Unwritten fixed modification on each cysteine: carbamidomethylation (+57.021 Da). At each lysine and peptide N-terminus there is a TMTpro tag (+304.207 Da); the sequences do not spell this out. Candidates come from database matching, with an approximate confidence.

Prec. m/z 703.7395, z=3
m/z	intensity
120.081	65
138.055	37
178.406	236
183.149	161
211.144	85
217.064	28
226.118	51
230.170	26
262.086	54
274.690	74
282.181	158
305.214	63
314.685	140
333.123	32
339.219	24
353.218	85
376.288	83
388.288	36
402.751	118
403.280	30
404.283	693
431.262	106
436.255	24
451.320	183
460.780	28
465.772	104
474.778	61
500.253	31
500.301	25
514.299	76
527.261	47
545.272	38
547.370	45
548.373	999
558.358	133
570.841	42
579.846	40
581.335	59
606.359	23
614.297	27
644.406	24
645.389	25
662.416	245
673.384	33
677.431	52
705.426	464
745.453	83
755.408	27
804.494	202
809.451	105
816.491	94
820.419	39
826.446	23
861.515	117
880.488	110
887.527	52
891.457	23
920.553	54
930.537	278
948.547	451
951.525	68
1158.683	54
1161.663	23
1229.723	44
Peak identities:
451.320  y1+
548.373  y2+
274.690  y2++
662.416  y3+
809.451  y4+
880.488  y5+
951.525  y6+
1161.663  y8+
581.335  y8++
404.283  b1+
558.358  b3+
705.426  b4+
804.494  b5+
861.515  b6+
948.547  b7+
1158.683  b9+
1229.723  b10+
644.406  y3-H2O+
645.389  y3-NH3+
745.453  y4-CH4SO+
816.491  y5-CH4SO+
887.527  y6-CH4SO+
930.537  b7-H2O+
376.288  a1+
677.431  a4+
920.553  a7+
183.149  PL-CO internal
211.144  PL internal
262.086  M(+15.99)N internal
282.181  PLA internal
333.123  AM(+15.99)N internal
353.218  PLAA internal
500.253  PLAAM(+15.99) internal
545.272  PGFVGS internal
614.297  PLAAM(+15.99)N internal
120.081  imm F
305.214  tag ion
Ranked matches: {"VPGFVGSPLAAM(+15.99)NPK": 0.99}
Share of listed intensity explained: 79% | Bond coverage: 12 of 14 | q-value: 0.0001 | Source protein: Protein PAT1 homolog 1 (PATL1, Q86TB9) | Location: 285-299 | Species: Homo sapiens | Neutral mass: 2108.197 Da

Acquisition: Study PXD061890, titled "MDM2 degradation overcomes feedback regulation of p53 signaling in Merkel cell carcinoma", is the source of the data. Derived from Homo sapiens. Enzyme used for proteolysis: trypsin. The instrument was Orbitrap Fusion Lumos, and the fragmentation method was HCD.